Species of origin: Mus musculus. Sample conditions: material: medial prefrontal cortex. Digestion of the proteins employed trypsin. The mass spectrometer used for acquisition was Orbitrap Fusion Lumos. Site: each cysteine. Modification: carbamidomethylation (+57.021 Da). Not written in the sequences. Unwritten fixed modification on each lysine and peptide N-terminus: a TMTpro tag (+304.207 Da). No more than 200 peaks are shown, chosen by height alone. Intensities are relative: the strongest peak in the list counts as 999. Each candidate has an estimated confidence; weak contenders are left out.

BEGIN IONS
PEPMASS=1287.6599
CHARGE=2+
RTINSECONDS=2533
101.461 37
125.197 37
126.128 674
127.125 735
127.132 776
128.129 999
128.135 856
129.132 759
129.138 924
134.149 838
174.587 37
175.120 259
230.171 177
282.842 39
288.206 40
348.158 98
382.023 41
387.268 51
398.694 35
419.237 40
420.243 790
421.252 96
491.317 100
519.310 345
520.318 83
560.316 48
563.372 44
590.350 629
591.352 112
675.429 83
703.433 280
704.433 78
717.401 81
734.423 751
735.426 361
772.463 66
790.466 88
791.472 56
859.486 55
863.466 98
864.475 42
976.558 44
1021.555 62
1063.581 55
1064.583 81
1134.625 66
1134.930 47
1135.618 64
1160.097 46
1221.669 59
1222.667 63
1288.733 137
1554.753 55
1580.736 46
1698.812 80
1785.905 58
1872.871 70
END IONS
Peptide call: DVALSSGSACTSASLEPSYVLR 0.99
PTMs: only the fixed ones
Error: +3.3 ppm
Bonds covered: 15 of 21
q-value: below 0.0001
Neutral mass: 2573.305 Da
Matched peaks: 126.128: tag reporter; 127.125: tag reporter; 127.132: tag reporter; 128.129: tag reporter; 128.135: tag reporter; 129.132: tag reporter; 129.138: tag reporter; 134.149: tag reporter; 175.120: y1; 288.206: y2; 348.158: int PSY; 387.268: y3; 420.243: b1; 491.317: a2; 519.310: b2; 520.318: b2 isotope; 590.350: b3; 591.352: b3 isotope; 703.433: b4; 704.433: b4 isotope; 717.401: y6-NH3; 734.423: y6; 735.426: y6 isotope; 772.463: b5-H2O; 790.466: b5; 791.472: b5 isotope; 859.486: b6-H2O; 863.466: y7; 864.475: y7 isotope; 976.558: y8; 1021.555: b8; 1063.581: y9; 1134.625: y10; 1221.669: y11; 1222.667: y11 isotope